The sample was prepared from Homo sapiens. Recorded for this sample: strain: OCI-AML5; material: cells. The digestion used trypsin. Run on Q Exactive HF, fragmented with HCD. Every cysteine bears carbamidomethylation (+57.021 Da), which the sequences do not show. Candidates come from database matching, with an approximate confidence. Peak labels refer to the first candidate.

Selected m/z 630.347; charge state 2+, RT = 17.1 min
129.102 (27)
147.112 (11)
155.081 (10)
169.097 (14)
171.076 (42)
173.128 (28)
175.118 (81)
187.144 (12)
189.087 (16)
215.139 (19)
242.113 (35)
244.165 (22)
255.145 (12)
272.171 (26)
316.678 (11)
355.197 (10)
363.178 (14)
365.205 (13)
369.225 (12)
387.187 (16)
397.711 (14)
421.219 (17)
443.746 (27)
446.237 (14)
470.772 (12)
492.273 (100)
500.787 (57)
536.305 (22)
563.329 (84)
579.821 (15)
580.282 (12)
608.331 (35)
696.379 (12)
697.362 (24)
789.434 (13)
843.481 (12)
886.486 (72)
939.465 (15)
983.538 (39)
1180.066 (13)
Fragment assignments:
* 175.12 = y1 +R
* 272.17 = y2 +P
* 369.23 = y3 +P
* 563.33 = y5 +PP
* 500.79 = y9++
* 536.31 = y10++ +A
* 579.82 = y11++ +S
* 189.09 = b2 +TS
* 697.36 = b7
* 397.71 = b8++ +P
* 446.24 = b9++ +P
* 255.15 = y2-NH3
* 789.43 = y7-NH3
* 886.49 = y8-NH3
* 443.75 = y8-NH3++
* 983.54 = y9-NH3
* 492.27 = y9-NH3++
* 171.08 = b2-H2O
* 242.11 = b3-H2O
* 169.10 = internal AP
First choice: TSAPPSRPPPPR (secure)
Molecular formula: C55H90N18O16
Order not fixed by the main ion series: P4-R7